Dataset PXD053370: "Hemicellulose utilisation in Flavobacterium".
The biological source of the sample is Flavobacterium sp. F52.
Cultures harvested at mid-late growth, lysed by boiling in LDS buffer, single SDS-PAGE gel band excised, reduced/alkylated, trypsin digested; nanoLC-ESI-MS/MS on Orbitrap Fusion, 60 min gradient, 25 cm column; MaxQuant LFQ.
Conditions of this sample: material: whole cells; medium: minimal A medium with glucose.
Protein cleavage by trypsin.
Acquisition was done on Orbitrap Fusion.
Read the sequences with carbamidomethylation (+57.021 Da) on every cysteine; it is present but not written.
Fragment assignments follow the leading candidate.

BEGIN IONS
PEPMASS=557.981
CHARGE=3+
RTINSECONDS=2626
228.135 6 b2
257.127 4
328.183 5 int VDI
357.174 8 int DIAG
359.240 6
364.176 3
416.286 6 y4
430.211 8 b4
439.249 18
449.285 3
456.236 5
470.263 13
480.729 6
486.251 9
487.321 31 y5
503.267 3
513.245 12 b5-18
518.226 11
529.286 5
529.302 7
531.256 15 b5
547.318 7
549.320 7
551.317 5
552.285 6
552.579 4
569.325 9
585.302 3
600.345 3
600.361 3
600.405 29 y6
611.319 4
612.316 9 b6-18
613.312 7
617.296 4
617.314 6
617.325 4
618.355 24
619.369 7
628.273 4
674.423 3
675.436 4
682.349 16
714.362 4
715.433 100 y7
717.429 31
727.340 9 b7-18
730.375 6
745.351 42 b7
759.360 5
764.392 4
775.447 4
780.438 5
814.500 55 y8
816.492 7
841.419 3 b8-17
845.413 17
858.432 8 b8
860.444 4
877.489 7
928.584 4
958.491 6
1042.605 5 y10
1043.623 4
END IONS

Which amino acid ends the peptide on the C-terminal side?
It is lysine (K).

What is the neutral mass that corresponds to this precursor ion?
Multiplying (m/z − 1.00728) by 3 gives a neutral mass of 1670.921 Da.

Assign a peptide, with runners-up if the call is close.
VQMATVDIVDIAGLVK (99%)